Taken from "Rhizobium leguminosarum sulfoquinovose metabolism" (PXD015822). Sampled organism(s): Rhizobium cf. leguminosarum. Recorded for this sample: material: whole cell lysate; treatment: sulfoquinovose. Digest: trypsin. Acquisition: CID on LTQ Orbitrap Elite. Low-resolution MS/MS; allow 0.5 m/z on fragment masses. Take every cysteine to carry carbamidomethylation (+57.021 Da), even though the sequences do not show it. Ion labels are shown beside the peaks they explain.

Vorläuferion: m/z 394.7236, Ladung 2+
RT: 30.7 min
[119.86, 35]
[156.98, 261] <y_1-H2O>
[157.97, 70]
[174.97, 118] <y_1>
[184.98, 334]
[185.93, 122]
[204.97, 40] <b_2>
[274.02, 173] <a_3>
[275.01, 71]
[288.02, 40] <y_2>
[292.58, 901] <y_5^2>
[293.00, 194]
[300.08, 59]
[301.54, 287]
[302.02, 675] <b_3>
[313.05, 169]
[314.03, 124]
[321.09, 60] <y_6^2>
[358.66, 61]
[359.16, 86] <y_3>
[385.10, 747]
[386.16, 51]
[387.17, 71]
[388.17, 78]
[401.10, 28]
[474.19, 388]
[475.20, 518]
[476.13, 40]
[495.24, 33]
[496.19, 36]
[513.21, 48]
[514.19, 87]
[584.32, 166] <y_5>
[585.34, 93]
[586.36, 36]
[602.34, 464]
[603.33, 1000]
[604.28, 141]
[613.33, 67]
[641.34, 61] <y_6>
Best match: FGPQALR - moderate; else FGPQAIR - very weak
Mass alone cannot separate the I and L versions.
Measured neutral mass: 787.433 Da